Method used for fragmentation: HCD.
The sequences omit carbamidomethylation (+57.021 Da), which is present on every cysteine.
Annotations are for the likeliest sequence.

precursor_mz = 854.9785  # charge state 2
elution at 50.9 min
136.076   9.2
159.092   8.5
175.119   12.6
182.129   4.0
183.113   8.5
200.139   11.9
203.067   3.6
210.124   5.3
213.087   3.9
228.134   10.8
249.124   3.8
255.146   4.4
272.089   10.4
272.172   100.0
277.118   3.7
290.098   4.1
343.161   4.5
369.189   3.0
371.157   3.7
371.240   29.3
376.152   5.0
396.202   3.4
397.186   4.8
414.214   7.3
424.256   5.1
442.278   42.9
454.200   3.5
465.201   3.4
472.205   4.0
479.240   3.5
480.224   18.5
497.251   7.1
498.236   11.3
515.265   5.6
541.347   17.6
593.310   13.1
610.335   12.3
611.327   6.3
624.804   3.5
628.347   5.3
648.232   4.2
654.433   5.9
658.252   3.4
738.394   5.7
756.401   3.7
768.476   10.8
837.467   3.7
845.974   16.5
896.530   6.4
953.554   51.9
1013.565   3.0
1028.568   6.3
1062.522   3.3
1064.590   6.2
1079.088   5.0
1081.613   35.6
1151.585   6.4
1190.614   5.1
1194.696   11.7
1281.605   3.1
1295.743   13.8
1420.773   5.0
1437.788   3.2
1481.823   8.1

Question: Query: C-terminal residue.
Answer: R, that is, arginine.

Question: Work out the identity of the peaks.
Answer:
imm W 159.092
y(1) 175.119
a(2) 200.139
b(2)-H2O 210.124
b(2) 228.134
y(2)-NH3 255.146
y(2) 272.172
y(3) 371.240
b(3)-H2O 396.202
b(3)-NH3 397.186
b(3) 414.214
y(4) 442.278
b(4)-H2O 497.251
b(4)-NH3 498.236
b(4) 515.265
y(5) 541.347
b(5)-H2O 610.335
b(5) 628.347
y(6) 654.433
b(6)-H2O 738.394
b(6) 756.401
y(7) 768.476
parent-H2O²⁺ 845.974
y(8) 896.530
y(9) 953.554
y(10)-NH3 1064.590
y(10) 1081.613
b(10)-NH3 1151.585
y(11) 1194.696
y(12) 1295.743
b(13) 1437.788
y(13) 1481.823

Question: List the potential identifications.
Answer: QVWTLQGQNLVAVPR [very high]

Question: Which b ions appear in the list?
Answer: b2, b3, b4, b5, b6 and b13.

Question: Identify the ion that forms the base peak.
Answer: m/z 272.172 corresponds to y(2), i.e. the last 2 residues (PR), charge 1+.

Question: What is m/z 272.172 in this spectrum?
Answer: m/z 272.172 = y(2); the last 2 residues (PR), charge 1+.

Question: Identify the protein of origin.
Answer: Interleukin-36 gamma (IL36G, Q9NZH8), residues 33 to 47.